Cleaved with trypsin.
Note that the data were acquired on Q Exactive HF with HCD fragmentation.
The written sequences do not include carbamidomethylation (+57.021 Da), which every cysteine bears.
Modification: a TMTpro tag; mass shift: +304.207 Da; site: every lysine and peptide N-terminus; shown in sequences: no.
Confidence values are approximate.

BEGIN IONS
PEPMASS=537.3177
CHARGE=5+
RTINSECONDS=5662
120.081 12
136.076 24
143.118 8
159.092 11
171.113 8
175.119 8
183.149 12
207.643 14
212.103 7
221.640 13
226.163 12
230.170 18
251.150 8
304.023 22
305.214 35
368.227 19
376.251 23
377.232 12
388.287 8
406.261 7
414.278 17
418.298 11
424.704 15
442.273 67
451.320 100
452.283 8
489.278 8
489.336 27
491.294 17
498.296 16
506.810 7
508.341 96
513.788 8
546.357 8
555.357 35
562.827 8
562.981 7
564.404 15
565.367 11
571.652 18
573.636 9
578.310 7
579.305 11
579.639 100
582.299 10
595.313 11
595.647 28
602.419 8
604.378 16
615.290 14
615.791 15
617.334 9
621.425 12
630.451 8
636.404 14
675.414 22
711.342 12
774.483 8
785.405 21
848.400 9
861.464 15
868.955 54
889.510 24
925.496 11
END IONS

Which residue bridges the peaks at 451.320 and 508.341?
Between the peaks lies a gap of 57.021, matching glycine (G), for which the residue mass is 57.021.

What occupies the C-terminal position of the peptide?
Residue: lysine (K).

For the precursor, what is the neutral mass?
Neutral mass: 2681.552 Da; formula: (m/z − 1.00728) × 5.

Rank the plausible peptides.
#1 WLAVDHENVRPDIVLLGK (99%)

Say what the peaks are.
- 579.639: b12³⁺
- 451.320: y1
- 508.341: y2
- 868.955: b12²⁺
- 305.214: tag ion
- 889.510: b5
- 675.414: b3
- 491.294: b1
- 604.378: b2
- 621.425: y3
- 226.163: y1²⁺
- 159.092: immonium W
- 925.496: b13²⁺
- 617.334: b13³⁺
- 513.788: b6²⁺
- 143.118: int AV-CO
- 774.483: b4
- 171.113: int AV
- 578.310: b7²⁺